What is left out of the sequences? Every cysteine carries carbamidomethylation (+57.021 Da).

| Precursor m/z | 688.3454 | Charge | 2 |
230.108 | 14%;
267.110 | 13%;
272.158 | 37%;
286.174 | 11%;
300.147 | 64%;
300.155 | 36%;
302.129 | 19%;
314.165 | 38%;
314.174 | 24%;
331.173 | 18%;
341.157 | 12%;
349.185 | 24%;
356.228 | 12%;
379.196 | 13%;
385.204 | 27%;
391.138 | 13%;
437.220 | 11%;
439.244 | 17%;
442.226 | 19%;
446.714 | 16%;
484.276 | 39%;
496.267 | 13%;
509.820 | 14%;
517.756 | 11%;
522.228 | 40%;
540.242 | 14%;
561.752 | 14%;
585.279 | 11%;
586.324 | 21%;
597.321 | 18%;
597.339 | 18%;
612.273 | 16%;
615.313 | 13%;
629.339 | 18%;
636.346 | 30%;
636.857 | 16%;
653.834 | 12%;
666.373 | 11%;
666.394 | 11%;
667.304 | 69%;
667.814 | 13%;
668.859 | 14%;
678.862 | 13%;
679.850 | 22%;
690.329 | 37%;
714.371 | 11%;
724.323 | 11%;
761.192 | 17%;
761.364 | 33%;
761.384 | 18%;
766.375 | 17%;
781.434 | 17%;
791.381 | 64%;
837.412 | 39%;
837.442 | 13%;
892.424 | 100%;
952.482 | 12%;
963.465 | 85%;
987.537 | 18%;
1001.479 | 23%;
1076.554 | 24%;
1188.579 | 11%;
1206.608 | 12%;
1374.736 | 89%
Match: VAELATTLEGDEK
ID confidence: 0.90
Other contenders: nothing close
Mods: none; Elemental formula: C58H98N14O24; Bonds covered: 5 of 12
Fragment ions:
ion	m/z
y8	892.424
y9	963.465
y7	791.381
b5	484.276
y6	690.329
a3	272.158
b3	300.155
y10	1076.554
b8-H2O	781.434
y8(2+)	446.714
internal LAT	286.174

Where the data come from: The enzyme used for digestion was trypsin.